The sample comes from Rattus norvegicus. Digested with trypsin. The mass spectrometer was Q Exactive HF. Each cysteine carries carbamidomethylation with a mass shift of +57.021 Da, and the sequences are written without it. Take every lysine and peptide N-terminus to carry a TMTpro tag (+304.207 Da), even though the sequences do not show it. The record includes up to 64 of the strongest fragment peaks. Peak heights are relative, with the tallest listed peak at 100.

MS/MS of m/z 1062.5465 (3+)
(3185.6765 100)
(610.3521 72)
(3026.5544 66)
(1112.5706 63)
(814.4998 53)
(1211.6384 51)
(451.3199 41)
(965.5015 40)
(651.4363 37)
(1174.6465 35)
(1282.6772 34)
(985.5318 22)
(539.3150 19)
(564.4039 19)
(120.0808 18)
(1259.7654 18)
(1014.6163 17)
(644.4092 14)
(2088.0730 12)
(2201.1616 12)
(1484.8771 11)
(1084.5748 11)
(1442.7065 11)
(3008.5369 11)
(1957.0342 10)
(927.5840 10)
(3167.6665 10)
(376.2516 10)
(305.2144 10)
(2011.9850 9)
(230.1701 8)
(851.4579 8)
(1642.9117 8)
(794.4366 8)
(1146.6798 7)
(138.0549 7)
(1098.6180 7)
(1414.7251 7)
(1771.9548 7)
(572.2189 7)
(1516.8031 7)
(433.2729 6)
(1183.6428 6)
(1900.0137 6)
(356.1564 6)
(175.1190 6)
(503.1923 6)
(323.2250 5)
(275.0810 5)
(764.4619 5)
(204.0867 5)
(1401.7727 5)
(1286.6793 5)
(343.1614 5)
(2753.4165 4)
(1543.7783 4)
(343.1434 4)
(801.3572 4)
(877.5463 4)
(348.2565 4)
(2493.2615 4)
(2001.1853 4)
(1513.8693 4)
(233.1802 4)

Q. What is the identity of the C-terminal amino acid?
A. Lysine (K)

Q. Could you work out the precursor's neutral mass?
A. 3184.618 Da, calculated as (m/z − 1.00728) × 3.

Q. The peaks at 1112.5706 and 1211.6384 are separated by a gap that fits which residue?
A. Observed difference: 99.0678. Matching residue: valine (V). Residue mass: 99.0684.

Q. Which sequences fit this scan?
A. AYAPSGNFVACGGLDNICSIYSLK
Probability: 0.99

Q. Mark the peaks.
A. b3 = 610.3521, b8 = 1112.5706, y4 = 814.4998, b9 = 1211.6384, y1 = 451.3199, b7 = 965.5015, y3 = 651.4363, y7 = 1174.6465, b10 = 1282.6772, b2 = 539.3150, y2 = 564.4039, imm. F = 120.0808, y6 = 1014.6163, a8 = 1084.5748, b11 = 1442.7065, y5 = 927.5840, b1 = 376.2516, tag ion = 305.2144, b17 = 2011.9850, b6 = 851.4579, b5 = 794.4366, y10 = 1516.8031, a9 = 1183.6428, internal PSGN = 356.1564, internal DNIC = 503.1923, internal CGG = 275.0810, y9 = 1401.7727, internal LDN = 343.1614, a1 = 348.2565

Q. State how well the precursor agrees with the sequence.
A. We calculate m/z 1062.5467, so the error is -0.2 ppm.

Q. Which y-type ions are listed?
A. y1, y2, y3, y4, y5, y6, y7, y9 and y10.